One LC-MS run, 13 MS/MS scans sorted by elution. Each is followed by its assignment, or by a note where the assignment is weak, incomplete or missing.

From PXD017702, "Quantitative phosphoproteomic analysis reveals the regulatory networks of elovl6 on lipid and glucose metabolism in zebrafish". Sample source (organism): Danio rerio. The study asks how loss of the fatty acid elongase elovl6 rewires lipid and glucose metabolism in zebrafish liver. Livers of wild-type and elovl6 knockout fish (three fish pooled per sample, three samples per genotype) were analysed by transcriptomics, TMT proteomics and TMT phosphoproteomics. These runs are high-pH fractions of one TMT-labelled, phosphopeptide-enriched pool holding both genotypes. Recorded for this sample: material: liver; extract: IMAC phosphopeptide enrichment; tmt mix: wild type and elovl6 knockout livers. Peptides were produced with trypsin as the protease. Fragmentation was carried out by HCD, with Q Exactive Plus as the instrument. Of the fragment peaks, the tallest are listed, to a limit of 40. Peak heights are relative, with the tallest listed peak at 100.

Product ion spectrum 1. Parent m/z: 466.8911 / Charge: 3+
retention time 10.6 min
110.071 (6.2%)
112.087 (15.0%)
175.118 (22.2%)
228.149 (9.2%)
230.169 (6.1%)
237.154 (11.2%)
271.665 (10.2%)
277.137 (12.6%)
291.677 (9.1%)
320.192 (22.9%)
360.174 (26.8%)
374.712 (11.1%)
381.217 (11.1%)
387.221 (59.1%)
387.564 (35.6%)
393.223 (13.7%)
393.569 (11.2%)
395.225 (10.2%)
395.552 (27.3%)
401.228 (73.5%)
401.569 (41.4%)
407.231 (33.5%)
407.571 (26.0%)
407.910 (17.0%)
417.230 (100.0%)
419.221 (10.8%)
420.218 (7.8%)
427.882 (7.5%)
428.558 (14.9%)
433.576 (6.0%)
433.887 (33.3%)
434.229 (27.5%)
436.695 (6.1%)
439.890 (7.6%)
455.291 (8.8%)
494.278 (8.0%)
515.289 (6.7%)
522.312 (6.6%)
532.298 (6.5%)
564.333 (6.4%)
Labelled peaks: 175.118 y1 +R; 291.677 y5++; 277.137 b2++ +[TMT6plex]-RS[Phospho]; 374.712 y7-H3PO4++; 455.291 b2-H3PO4; 228.149 b2-H3PO4++; 360.174 b4-H3PO4++; 434.229 precursor-H3PO4+++; 112.087 immonium R-NH3; 230.169 whole tag
Match: [TMT6plex]-RS[Phospho]PS[Phospho]PPGRR, 35%
Observed mass: 1397.651 Da

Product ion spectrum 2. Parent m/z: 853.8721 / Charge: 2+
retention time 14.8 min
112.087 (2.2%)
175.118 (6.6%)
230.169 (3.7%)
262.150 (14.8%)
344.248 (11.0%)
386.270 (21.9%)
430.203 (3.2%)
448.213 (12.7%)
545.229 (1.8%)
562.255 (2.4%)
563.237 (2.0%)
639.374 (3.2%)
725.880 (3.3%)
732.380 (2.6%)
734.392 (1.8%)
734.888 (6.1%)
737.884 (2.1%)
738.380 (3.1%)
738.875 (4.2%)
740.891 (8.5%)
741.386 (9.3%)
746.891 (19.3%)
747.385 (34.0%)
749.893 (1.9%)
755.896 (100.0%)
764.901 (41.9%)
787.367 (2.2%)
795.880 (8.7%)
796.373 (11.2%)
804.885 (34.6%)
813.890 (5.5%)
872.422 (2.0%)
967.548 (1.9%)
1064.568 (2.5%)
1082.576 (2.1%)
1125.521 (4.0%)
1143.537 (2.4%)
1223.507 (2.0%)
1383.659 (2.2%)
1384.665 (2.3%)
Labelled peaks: 175.118 y1 +R; 262.150 y2 +S; 448.213 y4 +GE; 562.255 y5 +N; 386.270 b1 +[TMT6plex]-R; 430.203 y4-H2O; 545.229 y5-NH3; 872.422 y8-H3PO4; 1223.507 y11-H3PO4; 639.374 b4-H3PO4; 804.885 precursor-H3PO4++; 112.087 immonium R-NH3; 230.169 whole tag
Match: [TMT6plex]-RPSS[Phospho]LQS[Phospho]NGESR, 50% / [TMT6plex]-RPS[Phospho]SLQS[Phospho]NGESR, 25%
Localization is not certain.
Observed mass: 1705.730 Da

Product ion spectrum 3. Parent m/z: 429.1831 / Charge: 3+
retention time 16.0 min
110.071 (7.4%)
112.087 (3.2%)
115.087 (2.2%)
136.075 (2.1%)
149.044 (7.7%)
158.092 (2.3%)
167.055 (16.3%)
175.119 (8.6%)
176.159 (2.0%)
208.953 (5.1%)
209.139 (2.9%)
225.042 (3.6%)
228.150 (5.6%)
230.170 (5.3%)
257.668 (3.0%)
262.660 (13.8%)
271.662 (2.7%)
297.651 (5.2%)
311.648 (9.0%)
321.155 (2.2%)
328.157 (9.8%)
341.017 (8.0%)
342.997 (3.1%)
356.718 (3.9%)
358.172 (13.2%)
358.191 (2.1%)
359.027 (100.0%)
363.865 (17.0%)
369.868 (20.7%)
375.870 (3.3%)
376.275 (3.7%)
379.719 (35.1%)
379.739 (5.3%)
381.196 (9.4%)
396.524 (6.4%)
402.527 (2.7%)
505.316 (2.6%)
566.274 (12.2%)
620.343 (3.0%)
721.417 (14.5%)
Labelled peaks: 175.119 y1 +R; 566.274 y4 +PMY; 158.092 y1-NH3; 321.155 y2-NH3; 228.150 b2-H3PO4++; 311.648 b3-H3PO4++; 396.524 precursor-H3PO4+++; 112.087 immonium R-NH3; 136.075 immonium Y; 230.170 whole tag
Match: [TMT6plex]-S[Phospho]RS[Phospho]PMYR, 75%
Observed mass: 1284.527 Da

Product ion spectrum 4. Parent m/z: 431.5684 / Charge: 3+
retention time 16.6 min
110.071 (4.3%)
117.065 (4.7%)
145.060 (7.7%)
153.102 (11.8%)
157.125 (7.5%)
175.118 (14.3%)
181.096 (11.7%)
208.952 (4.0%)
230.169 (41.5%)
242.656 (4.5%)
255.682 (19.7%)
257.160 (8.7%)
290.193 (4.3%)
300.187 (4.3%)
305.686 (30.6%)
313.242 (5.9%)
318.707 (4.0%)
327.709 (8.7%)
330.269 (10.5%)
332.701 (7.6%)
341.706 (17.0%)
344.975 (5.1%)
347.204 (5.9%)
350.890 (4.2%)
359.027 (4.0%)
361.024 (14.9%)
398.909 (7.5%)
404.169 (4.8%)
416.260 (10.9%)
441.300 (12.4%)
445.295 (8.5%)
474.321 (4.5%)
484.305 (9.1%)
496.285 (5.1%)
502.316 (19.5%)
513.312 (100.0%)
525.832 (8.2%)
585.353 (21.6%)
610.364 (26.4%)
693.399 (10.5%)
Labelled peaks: 175.118 y1 +R; 332.701 b4++; 110.071 immonium H; 230.169 whole tag
Match: [TMT6plex]-HSLPSTHER, 35%
Observed mass: 1291.683 Da

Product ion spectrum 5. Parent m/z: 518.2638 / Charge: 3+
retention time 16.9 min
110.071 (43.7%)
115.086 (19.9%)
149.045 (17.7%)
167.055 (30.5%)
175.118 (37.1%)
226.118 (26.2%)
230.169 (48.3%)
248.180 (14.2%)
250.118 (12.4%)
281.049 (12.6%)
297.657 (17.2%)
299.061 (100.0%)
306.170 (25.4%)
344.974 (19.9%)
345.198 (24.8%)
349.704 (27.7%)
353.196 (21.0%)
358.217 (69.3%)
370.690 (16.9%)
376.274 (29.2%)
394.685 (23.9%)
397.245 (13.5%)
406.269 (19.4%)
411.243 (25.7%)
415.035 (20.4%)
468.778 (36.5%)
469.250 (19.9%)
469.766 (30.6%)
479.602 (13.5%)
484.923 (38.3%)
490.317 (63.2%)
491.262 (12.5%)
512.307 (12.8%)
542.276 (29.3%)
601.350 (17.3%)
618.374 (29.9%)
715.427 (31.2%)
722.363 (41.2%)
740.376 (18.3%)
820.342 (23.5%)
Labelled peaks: 376.274 y1 +K[TMT6plex]; 490.317 y2 +N; 618.374 y3 +Q; 715.427 y4 +P; 358.217 y4++; 345.198 b1 +[TMT6plex]-D; 601.350 y3-NH3; 349.704 y4-NH3++; 542.276 b3-H3PO4; 740.376 b5-H3PO4; 820.342 b5-H2O; 230.169 whole tag
Match: [TMT6plex]-DQS[Phospho]PTPQNK[TMT6plex], 95%
Precursor error: -0.3 ppm
Protein's organism: Danio rerio
Observed mass: 1551.770 Da

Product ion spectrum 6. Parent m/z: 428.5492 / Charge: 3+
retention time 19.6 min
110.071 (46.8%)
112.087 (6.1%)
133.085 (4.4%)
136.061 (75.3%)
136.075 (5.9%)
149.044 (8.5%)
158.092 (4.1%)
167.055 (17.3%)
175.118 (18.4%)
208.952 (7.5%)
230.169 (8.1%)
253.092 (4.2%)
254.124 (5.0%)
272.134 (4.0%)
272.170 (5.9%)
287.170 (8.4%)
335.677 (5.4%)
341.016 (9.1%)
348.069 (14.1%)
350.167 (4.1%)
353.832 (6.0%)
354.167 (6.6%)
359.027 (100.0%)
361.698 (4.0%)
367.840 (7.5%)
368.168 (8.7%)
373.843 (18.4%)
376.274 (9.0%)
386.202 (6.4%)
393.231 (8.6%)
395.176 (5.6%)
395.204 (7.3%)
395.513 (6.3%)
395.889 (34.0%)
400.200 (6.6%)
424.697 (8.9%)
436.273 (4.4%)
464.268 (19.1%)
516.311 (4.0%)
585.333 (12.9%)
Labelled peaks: 175.118 y1 +R; 516.311 y4 +EVL; 393.231 b1 +[TMT6plex]-Y; 464.268 b2 +A; 158.092 y1-NH3; 585.333 y5-H3PO4; 361.698 y6-H3PO4++; 335.677 b4-H3PO4++; 400.200 b5-H3PO4++; 436.273 a2; 395.889 precursor-H3PO4+++; 110.071 immonium H; 112.087 immonium R-NH3; 136.075 immonium Y; 230.169 whole tag
Match: [TMT6plex]-YAHS[Phospho]EVLR, 90%
Precursor error: -1.3 ppm
Protein's organism: Danio rerio
Observed mass: 1282.626 Da

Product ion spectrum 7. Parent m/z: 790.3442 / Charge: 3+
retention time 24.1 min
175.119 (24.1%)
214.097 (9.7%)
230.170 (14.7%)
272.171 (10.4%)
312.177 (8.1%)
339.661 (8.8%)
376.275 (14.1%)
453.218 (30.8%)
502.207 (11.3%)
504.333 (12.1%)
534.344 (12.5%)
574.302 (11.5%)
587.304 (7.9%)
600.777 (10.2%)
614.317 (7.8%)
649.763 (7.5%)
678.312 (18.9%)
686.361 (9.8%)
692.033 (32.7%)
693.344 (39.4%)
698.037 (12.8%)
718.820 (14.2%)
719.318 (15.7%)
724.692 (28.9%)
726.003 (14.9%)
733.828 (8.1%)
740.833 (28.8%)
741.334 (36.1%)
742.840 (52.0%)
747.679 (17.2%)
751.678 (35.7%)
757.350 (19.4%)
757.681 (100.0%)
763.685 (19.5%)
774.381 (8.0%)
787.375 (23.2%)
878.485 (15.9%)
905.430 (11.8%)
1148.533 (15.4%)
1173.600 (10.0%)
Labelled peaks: -
Match: unidentified
Observed mass: 2368.011 Da

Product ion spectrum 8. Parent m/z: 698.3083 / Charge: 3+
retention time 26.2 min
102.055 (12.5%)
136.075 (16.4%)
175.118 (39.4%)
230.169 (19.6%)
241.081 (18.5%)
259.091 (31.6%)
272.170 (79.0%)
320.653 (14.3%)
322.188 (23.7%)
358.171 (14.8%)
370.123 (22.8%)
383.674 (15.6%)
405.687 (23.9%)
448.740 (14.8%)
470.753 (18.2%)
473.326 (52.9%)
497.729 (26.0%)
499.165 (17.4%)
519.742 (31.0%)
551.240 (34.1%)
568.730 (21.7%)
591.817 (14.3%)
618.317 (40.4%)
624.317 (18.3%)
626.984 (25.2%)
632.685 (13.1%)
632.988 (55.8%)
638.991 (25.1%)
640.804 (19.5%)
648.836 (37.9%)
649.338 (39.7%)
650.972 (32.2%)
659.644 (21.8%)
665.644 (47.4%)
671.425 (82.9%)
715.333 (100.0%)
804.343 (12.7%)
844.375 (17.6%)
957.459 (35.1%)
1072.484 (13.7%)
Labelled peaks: 175.118 y1 +R; 715.333 y6; 358.171 y6++; 844.375 y7 +E; 957.459 y8 +L; 1072.484 y9 +D; 320.653 b3++ +[TMT6plex]-S[Phospho]RS; 568.730 b7++; 322.188 b4-H3PO4++; 405.687 b5-H3PO4++; 519.742 b7-H3PO4++; 640.804 b9-H3PO4++; 665.644 precursor-H3PO4+++; 102.055 immonium E; 230.169 whole tag
Match: [TMT6plex]-S[Phospho]RSTS[Phospho]LDLEPGEQER, 50% / [TMT6plex]-SRS[Phospho]TS[Phospho]LDLEPGEQER, 30% / [TMT6plex]-SRST[Phospho]S[Phospho]LDLEPGEQER, 10%
Localization is not certain.
Protein's organism: Danio rerio
Observed mass: 2091.903 Da

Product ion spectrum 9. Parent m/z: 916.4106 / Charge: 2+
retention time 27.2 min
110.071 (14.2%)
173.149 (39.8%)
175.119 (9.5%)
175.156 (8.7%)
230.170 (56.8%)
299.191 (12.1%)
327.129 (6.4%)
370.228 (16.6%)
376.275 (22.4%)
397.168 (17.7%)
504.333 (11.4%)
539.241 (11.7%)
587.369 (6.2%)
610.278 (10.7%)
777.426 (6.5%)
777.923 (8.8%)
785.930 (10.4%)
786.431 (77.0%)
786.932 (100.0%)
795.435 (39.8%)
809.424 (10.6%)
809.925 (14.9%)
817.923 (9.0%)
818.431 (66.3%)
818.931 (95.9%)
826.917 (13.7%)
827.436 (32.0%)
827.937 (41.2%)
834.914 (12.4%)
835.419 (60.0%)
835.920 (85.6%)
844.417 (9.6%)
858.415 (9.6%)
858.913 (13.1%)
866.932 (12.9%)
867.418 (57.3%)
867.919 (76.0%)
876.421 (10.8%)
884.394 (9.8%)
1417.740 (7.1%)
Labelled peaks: -
Match: unknown
Observed mass: 1830.807 Da

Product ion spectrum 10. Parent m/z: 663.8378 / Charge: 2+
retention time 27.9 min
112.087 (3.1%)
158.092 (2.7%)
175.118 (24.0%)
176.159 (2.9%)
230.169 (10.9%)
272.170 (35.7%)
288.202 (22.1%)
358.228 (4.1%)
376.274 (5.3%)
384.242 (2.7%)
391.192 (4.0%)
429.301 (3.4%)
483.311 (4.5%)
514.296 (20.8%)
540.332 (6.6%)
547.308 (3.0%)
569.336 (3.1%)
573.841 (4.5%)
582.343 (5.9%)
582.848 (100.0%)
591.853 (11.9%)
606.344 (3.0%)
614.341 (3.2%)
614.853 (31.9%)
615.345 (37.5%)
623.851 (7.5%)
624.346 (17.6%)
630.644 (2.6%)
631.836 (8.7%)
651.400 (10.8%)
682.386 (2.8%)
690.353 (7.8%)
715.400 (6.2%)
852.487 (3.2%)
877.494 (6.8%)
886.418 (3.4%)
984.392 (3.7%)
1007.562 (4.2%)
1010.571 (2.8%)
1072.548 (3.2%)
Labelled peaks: 175.118 y1 +R; 288.202 y2 +L; 514.296 y4 +PE; 547.308 b3 +[TMT6plex]-M[Oxidation]AV; 158.092 y1-NH3; 682.386 y6-H3PO4; 852.487 y8-H3PO4; 384.242 b2-CH4SO; 483.311 b3-CH4SO; 715.400 b5-H3PO4; 614.853 precursor-H3PO4++; 631.836 precursor-CH4SO++; 112.087 immonium R-NH3; 230.169 whole tag
Match: [TMT6plex]-M[Oxidation]AVVS[Phospho]PELR, 85%
Precursor error: -0.5 ppm
Protein's organism: Danio rerio
Observed mass: 1325.661 Da

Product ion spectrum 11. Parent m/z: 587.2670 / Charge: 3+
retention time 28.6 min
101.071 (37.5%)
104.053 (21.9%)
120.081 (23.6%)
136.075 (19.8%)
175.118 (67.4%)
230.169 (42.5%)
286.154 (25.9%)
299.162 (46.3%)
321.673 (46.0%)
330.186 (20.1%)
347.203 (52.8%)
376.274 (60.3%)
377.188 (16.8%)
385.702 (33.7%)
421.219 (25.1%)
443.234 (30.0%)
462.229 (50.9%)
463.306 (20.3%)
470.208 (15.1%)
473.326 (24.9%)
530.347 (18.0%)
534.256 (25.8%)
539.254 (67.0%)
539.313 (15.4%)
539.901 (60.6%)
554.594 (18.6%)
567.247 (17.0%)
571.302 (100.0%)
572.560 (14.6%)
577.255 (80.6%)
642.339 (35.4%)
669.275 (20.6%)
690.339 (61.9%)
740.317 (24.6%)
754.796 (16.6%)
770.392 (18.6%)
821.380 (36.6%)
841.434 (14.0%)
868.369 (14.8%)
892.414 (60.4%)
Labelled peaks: -
Match: no peptide assigned
Observed mass: 1758.779 Da

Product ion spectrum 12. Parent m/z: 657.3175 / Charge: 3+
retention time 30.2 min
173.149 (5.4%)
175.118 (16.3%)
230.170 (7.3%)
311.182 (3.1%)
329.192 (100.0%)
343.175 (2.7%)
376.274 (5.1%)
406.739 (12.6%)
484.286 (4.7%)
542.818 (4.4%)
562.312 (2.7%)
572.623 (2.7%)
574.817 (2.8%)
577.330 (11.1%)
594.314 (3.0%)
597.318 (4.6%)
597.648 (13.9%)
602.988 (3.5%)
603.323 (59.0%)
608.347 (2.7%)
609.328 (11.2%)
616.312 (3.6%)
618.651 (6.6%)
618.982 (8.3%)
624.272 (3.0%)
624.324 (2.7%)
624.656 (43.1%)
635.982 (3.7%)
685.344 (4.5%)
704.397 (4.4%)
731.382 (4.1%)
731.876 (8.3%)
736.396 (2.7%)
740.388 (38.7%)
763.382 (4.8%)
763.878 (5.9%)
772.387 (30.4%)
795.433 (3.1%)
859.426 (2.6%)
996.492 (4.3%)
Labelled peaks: 175.118 y1 +R; 329.192 y3 +PG; 406.739 y7++; 594.314 y10++ +LM[Oxidation]D; 311.182 y3-H2O; 562.312 y10-CH4SO++; 685.344 b4-H3PO4; 343.175 b4-H3PO4++; 772.387 b11-H3PO4++; 624.656 precursor-H3PO4+++; 635.982 precursor-CH4SO+++; 484.286 int DLVR; 230.170 whole tag
Match: [TMT6plex]-S[Phospho]RDDLM[Oxidation]DLVRDPGR, 85%
Precursor error: +0.8 ppm
Protein's organism: Danio rerio
Observed mass: 1968.931 Da

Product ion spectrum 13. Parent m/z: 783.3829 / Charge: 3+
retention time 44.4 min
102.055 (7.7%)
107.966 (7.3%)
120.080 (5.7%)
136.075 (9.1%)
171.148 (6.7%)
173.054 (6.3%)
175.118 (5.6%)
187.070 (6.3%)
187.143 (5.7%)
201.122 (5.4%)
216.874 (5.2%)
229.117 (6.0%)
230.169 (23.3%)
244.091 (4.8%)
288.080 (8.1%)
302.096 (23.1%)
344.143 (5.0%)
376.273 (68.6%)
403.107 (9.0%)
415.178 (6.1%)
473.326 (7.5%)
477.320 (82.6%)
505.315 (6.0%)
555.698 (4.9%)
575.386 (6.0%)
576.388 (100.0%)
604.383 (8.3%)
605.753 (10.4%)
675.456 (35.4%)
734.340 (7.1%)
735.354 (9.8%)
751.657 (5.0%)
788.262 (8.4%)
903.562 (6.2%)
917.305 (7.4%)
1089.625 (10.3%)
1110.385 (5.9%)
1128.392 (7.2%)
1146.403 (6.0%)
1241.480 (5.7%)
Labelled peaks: 376.273 y1 +K[TMT6plex]; 477.320 y2 +T; 576.388 y3 +V; 675.456 y4 +V; 903.562 y6 +DL; 1089.625 y8 +AD; 187.070 b2 +[Acetyl]-SG; 302.096 b3 +D; 788.262 b7; 917.305 b8 +E; 1146.403 b10 +QT; 1128.392 b10-H2O; 1241.480 b11-H2O; 102.055 a1; 173.054 int GD; 201.122 int VT; 229.117 int DL; 244.091 int DQ; 288.080 int GDD; 344.143 int DDL; 403.107 int GDDD; 415.178 int IADD; 230.169 whole tag
Match: [Acetyl]-SGDDDQQEQTIADDLVVTK[TMT6plex], 99%
Precursor error: +1.7 ppm
Protein's organism: Danio rerio
Observed mass: 2347.127 Da